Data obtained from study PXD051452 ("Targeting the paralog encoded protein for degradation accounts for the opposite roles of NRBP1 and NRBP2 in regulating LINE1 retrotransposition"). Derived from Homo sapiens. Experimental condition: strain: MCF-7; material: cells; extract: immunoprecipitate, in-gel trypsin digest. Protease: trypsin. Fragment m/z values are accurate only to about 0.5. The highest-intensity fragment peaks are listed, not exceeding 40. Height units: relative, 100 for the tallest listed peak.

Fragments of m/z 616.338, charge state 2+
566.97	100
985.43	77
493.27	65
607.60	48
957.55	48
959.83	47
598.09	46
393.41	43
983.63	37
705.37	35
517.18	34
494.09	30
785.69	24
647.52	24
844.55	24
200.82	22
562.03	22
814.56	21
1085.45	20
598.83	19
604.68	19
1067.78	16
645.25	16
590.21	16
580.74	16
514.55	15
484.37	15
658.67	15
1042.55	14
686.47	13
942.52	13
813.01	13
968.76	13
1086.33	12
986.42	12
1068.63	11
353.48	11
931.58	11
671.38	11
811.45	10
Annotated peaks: no assignments
Rank 1: not identified
Neutral mass: 1230.661 Da